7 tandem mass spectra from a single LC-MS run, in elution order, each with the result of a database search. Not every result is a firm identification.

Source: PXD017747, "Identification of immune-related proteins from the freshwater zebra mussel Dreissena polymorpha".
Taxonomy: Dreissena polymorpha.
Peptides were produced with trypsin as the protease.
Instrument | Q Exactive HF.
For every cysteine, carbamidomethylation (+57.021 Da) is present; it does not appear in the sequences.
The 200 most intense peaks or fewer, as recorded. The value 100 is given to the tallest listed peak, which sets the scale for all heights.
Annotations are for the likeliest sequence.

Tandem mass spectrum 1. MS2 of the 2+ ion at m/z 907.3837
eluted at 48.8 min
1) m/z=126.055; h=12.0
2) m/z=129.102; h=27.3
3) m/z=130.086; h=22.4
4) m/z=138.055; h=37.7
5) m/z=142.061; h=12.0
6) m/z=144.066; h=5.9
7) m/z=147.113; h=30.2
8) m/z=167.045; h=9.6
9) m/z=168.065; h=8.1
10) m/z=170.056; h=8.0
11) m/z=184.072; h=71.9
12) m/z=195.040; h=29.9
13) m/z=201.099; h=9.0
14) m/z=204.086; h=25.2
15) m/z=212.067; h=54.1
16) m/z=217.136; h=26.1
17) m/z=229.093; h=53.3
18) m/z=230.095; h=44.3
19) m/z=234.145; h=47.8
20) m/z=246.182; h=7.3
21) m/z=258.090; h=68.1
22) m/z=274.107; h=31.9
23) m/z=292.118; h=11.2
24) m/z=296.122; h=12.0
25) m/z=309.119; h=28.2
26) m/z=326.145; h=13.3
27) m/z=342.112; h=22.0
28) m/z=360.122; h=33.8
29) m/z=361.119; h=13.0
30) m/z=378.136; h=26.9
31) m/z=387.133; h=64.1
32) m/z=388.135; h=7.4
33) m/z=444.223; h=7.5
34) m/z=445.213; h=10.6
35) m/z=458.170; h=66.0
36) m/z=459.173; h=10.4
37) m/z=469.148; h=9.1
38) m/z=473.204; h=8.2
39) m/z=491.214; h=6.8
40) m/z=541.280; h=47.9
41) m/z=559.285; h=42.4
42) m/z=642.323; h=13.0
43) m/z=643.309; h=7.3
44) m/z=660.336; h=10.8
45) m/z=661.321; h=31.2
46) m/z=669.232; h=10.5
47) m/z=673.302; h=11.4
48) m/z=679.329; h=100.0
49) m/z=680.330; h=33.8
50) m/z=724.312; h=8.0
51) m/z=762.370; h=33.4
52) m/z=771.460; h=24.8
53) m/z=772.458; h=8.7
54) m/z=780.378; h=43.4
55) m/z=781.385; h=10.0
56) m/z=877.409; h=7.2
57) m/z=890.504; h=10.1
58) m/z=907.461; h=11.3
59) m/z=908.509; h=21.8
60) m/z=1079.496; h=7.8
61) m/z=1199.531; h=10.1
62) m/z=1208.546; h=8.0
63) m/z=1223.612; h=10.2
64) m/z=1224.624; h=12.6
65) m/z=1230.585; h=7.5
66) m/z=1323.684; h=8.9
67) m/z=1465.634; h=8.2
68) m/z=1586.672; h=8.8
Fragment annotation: no assignments
Plausible peptides: unidentified

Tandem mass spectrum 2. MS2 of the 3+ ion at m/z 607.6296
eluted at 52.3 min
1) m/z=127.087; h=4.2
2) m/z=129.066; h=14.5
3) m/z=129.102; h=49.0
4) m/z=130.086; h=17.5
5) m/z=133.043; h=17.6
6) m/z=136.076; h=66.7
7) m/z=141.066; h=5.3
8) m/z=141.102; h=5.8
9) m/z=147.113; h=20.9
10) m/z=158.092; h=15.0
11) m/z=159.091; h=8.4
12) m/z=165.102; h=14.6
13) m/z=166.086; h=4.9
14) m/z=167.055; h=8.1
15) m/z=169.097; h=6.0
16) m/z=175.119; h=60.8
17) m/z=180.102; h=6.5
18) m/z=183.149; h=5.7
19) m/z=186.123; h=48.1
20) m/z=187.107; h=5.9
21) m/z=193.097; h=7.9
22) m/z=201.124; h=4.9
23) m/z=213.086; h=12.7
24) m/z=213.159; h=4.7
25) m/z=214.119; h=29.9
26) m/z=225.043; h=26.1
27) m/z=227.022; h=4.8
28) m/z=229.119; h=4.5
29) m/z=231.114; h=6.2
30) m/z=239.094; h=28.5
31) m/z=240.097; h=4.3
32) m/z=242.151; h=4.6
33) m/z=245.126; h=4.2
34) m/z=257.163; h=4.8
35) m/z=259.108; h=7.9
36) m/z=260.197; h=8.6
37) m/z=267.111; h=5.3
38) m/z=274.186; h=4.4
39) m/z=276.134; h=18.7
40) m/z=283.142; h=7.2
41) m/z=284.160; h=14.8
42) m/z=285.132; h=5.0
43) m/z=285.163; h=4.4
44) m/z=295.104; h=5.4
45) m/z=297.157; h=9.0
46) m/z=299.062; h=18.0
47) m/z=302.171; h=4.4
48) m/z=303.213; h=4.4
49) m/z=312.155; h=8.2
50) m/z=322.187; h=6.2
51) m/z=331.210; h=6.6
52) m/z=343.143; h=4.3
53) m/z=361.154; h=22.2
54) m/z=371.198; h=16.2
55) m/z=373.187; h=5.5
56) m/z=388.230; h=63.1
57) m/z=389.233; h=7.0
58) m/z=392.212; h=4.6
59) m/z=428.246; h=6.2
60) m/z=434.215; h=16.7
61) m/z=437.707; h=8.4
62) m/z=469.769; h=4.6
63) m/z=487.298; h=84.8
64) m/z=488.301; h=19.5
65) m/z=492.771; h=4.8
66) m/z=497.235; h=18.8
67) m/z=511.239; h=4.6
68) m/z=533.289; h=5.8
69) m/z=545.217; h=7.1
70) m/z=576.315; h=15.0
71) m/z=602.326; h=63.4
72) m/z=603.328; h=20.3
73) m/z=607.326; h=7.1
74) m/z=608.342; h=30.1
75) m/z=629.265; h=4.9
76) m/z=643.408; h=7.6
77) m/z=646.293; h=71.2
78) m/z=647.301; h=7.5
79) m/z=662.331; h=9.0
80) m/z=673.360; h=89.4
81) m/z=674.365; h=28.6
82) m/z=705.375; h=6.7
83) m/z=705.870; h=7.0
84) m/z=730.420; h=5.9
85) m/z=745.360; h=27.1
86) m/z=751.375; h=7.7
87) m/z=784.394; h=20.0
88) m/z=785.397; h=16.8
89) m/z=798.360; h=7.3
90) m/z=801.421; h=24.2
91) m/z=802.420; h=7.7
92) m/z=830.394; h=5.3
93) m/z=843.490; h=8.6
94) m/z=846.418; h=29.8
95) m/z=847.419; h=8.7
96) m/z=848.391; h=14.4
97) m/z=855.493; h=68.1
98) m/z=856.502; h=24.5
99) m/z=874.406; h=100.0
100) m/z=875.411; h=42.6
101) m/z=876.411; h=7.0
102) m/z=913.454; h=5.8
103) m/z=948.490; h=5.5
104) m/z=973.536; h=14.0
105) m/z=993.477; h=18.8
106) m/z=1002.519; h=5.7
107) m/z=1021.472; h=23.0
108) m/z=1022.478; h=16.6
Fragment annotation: no assignments
Plausible peptides: no peptide assigned
A peptide near this m/z would explain some peaks: YNRPDVEFQADVGGVR (3+), giving y1 at 175.119; y2 at 274.186; y3 at 331.210; y4 at 388.230; b3 at 434.215; y5 at 487.298; y6 at 602.326; b5 at 646.293; y7 at 673.360; b6 at 745.360; y8 at 801.421; b7 at 874.406; y9 at 948.490; b8 at 1021.472

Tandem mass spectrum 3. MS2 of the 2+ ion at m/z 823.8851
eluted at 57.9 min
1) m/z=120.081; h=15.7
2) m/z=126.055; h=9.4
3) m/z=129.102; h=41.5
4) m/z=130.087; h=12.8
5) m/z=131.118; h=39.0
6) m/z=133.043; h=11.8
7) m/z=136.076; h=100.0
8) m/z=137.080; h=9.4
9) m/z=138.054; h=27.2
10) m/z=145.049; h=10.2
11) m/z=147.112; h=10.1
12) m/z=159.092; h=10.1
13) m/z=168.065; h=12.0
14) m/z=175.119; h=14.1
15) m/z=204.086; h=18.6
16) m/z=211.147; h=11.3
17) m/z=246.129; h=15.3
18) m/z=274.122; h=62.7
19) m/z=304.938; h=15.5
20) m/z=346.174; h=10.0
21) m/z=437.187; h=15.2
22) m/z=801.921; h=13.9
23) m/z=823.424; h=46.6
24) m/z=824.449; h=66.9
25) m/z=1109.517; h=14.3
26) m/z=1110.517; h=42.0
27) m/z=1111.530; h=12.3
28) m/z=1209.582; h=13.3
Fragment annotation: no assignments
Plausible peptides: unknown

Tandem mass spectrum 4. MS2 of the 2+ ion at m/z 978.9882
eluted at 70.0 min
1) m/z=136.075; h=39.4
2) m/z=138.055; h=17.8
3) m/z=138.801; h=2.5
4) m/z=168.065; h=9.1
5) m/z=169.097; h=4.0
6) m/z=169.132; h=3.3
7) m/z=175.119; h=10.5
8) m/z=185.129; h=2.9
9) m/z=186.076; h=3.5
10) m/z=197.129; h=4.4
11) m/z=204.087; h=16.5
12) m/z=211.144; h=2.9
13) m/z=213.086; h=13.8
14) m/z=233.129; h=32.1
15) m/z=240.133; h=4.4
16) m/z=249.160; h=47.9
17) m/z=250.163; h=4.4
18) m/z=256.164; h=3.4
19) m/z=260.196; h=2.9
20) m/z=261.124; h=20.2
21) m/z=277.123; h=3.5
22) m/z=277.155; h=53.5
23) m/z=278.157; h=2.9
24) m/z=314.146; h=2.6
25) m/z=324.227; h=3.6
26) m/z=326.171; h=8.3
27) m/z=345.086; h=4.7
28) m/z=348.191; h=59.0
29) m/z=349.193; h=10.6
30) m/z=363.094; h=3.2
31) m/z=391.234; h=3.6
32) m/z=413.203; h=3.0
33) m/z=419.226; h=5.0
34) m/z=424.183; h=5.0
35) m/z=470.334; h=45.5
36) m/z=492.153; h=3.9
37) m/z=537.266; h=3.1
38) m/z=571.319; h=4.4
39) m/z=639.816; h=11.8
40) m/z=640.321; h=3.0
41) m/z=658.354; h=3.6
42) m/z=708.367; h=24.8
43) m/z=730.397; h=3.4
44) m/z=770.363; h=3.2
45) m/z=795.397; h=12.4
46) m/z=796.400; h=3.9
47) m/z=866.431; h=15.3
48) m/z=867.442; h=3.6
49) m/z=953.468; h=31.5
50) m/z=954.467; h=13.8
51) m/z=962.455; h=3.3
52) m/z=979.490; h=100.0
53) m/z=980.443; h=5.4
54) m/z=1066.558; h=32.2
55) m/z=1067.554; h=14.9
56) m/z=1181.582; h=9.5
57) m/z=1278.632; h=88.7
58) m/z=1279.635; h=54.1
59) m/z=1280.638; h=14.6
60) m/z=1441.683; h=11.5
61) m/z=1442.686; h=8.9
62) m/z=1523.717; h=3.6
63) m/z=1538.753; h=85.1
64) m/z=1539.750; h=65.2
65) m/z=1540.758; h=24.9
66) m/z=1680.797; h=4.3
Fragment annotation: no assignments
Plausible peptides: unassigned

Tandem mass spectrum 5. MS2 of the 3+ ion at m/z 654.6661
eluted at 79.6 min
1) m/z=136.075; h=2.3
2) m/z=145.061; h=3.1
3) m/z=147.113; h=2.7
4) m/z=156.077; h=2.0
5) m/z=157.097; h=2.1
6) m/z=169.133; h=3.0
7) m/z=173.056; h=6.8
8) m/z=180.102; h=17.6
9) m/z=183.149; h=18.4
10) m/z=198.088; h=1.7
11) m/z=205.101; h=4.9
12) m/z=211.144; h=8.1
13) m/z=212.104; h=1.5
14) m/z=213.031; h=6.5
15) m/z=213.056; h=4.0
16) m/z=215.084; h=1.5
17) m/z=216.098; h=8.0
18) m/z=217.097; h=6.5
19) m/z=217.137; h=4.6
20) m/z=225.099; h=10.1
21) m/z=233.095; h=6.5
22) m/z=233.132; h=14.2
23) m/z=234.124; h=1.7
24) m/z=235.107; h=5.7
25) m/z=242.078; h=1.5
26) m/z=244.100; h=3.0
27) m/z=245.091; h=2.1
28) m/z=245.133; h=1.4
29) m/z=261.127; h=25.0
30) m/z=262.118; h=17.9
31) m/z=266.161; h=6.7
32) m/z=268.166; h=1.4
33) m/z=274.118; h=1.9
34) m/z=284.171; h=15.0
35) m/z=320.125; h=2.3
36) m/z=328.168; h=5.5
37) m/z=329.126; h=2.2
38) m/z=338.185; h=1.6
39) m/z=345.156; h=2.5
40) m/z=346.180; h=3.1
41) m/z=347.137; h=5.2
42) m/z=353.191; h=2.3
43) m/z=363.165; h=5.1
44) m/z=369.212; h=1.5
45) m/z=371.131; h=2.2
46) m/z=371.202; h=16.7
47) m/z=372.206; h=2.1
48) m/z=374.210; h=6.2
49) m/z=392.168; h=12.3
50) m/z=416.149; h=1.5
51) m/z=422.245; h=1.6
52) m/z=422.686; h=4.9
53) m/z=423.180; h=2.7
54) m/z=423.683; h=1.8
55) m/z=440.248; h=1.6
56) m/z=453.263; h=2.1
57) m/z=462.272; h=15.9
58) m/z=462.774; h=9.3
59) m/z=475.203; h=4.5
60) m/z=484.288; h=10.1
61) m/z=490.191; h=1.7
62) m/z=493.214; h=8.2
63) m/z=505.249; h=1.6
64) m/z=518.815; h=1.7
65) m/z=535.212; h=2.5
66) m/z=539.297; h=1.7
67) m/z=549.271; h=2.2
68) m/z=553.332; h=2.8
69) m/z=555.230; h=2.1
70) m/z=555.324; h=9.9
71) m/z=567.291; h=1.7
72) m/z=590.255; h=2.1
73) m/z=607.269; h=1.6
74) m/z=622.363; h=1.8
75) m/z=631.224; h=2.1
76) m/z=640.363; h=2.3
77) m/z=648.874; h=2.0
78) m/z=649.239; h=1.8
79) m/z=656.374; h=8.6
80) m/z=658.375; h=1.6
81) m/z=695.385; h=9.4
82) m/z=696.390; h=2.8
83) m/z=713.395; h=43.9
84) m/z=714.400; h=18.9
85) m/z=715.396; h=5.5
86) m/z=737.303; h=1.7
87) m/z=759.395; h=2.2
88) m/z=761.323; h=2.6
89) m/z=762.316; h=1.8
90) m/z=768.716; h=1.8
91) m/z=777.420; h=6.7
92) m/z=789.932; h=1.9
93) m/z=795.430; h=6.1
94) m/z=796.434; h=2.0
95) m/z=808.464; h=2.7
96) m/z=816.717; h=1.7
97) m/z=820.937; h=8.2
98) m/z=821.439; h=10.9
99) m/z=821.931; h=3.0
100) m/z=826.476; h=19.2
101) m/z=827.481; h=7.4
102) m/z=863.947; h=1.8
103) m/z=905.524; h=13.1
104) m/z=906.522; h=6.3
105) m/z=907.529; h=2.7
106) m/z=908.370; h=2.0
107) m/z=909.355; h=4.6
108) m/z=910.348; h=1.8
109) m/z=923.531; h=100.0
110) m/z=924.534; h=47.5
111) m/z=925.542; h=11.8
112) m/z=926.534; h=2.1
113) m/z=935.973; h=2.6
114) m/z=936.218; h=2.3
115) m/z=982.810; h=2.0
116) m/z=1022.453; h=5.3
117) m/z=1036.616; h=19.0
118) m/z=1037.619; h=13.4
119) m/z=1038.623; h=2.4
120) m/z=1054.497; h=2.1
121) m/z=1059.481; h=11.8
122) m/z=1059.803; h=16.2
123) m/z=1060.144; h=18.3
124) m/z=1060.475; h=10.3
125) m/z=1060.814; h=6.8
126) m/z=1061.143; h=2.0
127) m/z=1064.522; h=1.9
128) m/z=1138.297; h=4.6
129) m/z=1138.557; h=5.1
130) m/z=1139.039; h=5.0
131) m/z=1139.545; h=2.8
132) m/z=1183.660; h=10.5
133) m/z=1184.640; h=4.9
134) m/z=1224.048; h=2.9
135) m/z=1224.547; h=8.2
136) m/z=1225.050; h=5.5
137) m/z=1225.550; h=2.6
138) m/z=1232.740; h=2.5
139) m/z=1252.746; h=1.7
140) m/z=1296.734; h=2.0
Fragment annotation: a2 at 145.061; y1 at 147.113; b2 at 173.056; int LP-CO at 183.149; int NT-H2O at 198.088; int TM-CO at 205.101; int LP at 211.144; int TM-H2O at 215.084; int NT at 216.098; int ML-CO at 217.137; int SH at 225.099; int TM at 233.095; int LM[Oxidation]-CO at 233.132; int FN-CO at 234.124; int ML at 245.133; int LM[Oxidation] at 261.127; int FN at 262.118; y2-H2O at 266.161; int PLG at 268.166; y2 at 284.171; b3 at 320.125; int TML-H2O at 328.168; int NTM-H2O at 329.126; int LSH at 338.185; int FNT-H2O at 345.156; int TML at 346.180; int NTM at 347.137; y3-H2O at 353.191; int FNT at 363.165; int PLGT at 369.212; y3 at 371.202; y3 iso1 at 372.206; int LM[Oxidation]L at 374.210; int MLM[Oxidation] at 392.168; int PLGTA at 440.248; y9-H2O(2+) at 453.263; y9(2+) at 462.272; y9(2+) iso1 at 462.774; y4 at 484.288; int TMLM[Oxidation] at 493.214; int MLM[Oxidation]L at 505.249; y10(2+) at 518.815; b5 at 535.212; int PLGTAL at 553.332; y5 at 555.324; y12-NH3(2+) at 640.363; y12(2+) at 648.874; y6 at 656.374; y7-H2O at 695.385; y7-H2O iso1 at 696.390; y7 at 713.395; y7 iso1 at 714.400; y7 iso2 at 715.396; b7-H2O at 761.323; b7-NH3 at 762.316; y15-CH4SO(2+) at 789.932; y8-H2O at 808.464; y15(2+) at 821.931; y8 at 826.476; y8 iso1 at 827.481; y9-H2O at 905.524; y9-H2O iso1 at 906.522; y9-H2O iso2 at 907.529; b8-H2O at 908.370; b8-NH3 at 909.355; y9 at 923.531; y9 iso1 at 924.534; y9 iso2 at 925.542; y10 at 1036.616; y10 iso1 at 1037.619; y10 iso2 at 1038.623; y11 at 1183.660; y12-CH4SO at 1232.740; y12 at 1296.734
Plausible peptides: {"GDFNTMLM[Oxidation]LPLGTALSHK": 0.99}
Chemical formula: C86H140N22O26S2
Intensity explained: 71%
Bonds covered: 15 of 17
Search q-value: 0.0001
Residues the ladder does not order: G1-D2, N4-T5

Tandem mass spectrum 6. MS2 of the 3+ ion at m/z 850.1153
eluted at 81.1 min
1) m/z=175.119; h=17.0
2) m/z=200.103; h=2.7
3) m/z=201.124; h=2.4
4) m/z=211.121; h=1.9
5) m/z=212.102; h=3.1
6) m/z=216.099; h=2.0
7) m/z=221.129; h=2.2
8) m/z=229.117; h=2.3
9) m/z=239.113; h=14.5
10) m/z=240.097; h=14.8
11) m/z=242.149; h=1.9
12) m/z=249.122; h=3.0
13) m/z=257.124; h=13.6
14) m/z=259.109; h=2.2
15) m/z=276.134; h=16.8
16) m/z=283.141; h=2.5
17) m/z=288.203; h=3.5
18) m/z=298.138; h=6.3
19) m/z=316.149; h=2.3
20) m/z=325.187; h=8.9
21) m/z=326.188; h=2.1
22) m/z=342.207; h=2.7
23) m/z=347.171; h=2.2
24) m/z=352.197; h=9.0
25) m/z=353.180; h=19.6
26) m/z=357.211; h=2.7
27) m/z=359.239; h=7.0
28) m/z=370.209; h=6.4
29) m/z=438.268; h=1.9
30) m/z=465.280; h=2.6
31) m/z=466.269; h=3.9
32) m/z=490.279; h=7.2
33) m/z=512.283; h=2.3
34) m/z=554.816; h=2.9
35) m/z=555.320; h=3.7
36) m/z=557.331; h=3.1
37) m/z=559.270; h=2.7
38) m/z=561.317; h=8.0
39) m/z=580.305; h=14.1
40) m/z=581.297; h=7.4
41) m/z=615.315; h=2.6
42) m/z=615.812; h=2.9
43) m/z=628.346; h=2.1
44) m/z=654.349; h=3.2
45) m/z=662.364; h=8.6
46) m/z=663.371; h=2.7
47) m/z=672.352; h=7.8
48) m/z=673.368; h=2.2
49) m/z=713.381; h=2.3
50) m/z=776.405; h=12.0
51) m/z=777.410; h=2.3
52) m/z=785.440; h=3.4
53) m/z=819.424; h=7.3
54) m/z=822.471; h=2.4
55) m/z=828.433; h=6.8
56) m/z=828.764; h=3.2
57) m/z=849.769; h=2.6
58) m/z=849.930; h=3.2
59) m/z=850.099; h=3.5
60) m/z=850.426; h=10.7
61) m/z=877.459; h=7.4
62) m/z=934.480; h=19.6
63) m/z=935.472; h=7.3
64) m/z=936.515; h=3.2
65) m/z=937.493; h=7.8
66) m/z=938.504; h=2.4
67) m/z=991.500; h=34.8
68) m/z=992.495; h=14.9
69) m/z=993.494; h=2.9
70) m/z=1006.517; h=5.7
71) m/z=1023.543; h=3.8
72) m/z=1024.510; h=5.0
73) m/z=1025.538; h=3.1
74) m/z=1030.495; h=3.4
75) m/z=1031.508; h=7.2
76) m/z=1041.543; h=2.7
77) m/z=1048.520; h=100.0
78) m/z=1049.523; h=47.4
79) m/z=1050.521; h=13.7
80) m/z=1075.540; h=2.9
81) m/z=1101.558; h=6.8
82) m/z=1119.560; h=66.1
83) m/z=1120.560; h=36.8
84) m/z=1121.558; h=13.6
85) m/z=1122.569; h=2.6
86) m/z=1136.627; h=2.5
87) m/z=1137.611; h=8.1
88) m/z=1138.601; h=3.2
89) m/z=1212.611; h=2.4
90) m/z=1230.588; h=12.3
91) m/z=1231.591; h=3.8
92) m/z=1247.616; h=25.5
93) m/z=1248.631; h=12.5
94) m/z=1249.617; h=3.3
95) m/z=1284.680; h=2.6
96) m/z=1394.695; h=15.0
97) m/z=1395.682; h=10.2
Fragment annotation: y1 at 175.119; int QA at 200.103; int SI at 201.124; int TN at 216.099; int LD at 229.117; b2-H2O at 239.113; b2-NH3 at 240.097; int QI at 242.149; b2 at 257.124; int FQ at 276.134; y2 at 288.203; int LDS-H2O at 298.138; int LDS at 316.149; int FQA at 347.171; b3-H2O at 352.197; b3-NH3 at 353.180; int LDK at 357.211; y3 at 359.239; b3 at 370.209; b4-H2O at 465.280; b4-NH3 at 466.269; y4 at 490.279; b9-H2O(2+) at 512.283; y5 at 561.317; b5-H2O at 580.305; b5-NH3 at 581.297; y6 at 662.364; y6 iso1 at 663.371; y7 at 776.405; y7 iso1 at 777.410; b7-NH3 at 822.471; y8 at 877.459; y9 at 934.480; b18-NH3(2+) at 935.472; b8-H2O at 936.515; b8-NH3 at 937.493; b8-NH3 iso1 at 938.504; y10 at 991.500; y10 iso1 at 992.495; y10 iso2 at 993.494; b9-H2O at 1023.543; y20-H2O(2+) at 1024.510; y11-H2O at 1030.495; b9 at 1041.543; y11 at 1048.520; y11 iso1 at 1049.523; y11 iso2 at 1050.521; y12-H2O at 1101.558; y12 at 1119.560; y12 iso1 at 1120.560; y12 iso2 at 1121.558; y12 iso3 at 1122.569; b10-H2O at 1136.627; b10-NH3 at 1137.611; y13-NH3 at 1230.588; y13-NH3 iso1 at 1231.591; y13 at 1247.616; b11-NH3 at 1284.680; y14 at 1394.695
Plausible peptides: {"QQILDKLDSIFQAGGGTNTAMALR": 0.99}
Chemical formula: C109H182N32O36S
Intensity explained: 81%
Bonds covered: 17 of 23
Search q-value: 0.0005
Residues the ladder does not order: L4-S9

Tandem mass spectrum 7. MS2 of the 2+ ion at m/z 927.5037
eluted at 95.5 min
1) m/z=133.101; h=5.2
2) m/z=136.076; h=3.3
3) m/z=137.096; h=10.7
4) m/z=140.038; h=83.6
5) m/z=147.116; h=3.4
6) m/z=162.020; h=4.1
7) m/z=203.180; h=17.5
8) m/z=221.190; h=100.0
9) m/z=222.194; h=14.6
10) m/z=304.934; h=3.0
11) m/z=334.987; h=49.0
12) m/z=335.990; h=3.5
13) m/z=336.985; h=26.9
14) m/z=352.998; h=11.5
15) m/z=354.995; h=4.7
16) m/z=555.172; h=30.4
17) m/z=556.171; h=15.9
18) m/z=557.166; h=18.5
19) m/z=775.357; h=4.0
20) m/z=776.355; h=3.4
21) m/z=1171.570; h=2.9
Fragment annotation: no assignments
Plausible peptides: not identified